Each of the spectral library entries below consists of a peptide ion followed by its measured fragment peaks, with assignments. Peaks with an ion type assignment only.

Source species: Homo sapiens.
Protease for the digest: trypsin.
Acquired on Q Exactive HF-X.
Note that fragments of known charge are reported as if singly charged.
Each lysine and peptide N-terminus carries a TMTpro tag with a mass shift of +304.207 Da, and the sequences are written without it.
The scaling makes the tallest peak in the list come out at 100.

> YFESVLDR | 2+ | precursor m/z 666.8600
> (112.087 7.1) = Imm-R-NH3
> (120.081 17.4) = Imm-F
> (136.076 9.2) = Imm-Y
> (157.108 3.1) = y1-H2O
> (158.092 9.9) = y1-NH3
> (175.119 100.0) = y1
> (273.119 8.4) = y2-NH3
> (290.146 4.9) = y2
> (305.214 11.9) = whole tag
> (346.140 4.3) = internal FES-H2O
> (364.150 4.8) = internal FES
> (386.203 7.2) = y3-NH3
> (403.231 3.6) = y3
> (440.283 12.7) = a1
> (463.219 2.2) = internal FESV
> (468.278 12.1) = b1
> (502.298 3.4) = y4
> (571.320 1.8) = y5-H2O
> (587.353 2.2) = a2
> (589.331 22.9) = y5
> (615.347 8.3) = b2
> (716.392 2.3) = a3
> (718.372 2.4) = y6
> (744.389 10.0) = b3
> (803.427 2.2) = a4
> (813.412 7.7) = b4-H2O
> (831.422 15.8) = b4
> (865.442 8.1) = y7
> (902.497 2.9) = a5
> (912.476 3.2) = b5-H2O
> (930.490 5.6) = b5
> (1332.713 29.0) = precursor
Confidence in the match: 0.99

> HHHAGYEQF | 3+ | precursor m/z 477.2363
> (110.072 89.9) = Imm-H
> (120.081 100.0) = Imm-F
> (136.076 23.7) = Imm-Y
> (148.076 1.9) = y1-H2O
> (166.087 54.5) = y1
> (181.109 3.7) = internal HA-CO
> (209.104 11.5) = internal HA
> (247.130 7.3) = internal HH-CO
> (266.125 3.5) = internal HAG
> (275.125 4.9) = internal HH
> (276.135 8.2) = y2-H2O
> (277.119 21.7) = y2-NH3
> (290.170 3.5) = b2(2+)
> (305.215 3.6) = whole tag
> (349.694 3.6) = b3-H2O(2+)
> (413.723 2.7) = b5-H2O(2+)
> (414.278 10.7) = a1
> (429.189 4.3) = internal HAGY
> (442.273 36.4) = b1
> (551.339 17.3) = a2
> (579.333 52.9) = b2
> (688.397 64.2) = a3
> (716.391 45.1) = b3
> (787.428 35.2) = b4
> (844.450 56.8) = b5
> (979.518 32.4) = a6
> (1007.515 19.1) = b6
> (1136.559 8.9) = b7
Confidence in the match: 0.99

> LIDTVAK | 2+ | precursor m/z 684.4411
> (173.128 1.6) = internal TV-CO
> (201.124 1.6) = internal TV
> (229.118 2.7) = internal ID
> (305.214 50.3) = whole tag
> (312.156 2.9) = internal IDT-H2O
> (330.166 3.5) = internal IDT
> (387.188 1.9) = internal DTVA
> (390.304 42.1) = a1
> (418.299 100.0) = b1
> (433.311 4.4) = y1-H2O
> (451.321 55.7) = y1
> (503.389 4.4) = a2
> (522.358 54.5) = y2
> (531.384 28.4) = b2
> (621.426 20.9) = y3
> (646.411 71.1) = b3
> (675.437 1.8) = precursor-H2O(2+)
> (704.469 2.5) = y4-H2O
> (719.464 6.2) = a4
> (722.475 34.2) = y4
> (729.448 9.3) = b4-H2O
> (747.459 43.7) = b4
> (818.534 9.1) = a5
> (828.516 12.7) = b5-H2O
> (837.501 25.8) = y5
> (846.526 35.1) = b5
> (899.554 1.6) = b6-H2O
> (917.563 25.3) = b6
> (950.586 16.4) = y6
> (1367.878 52.4) = precursor
Confidence in the match: 0.99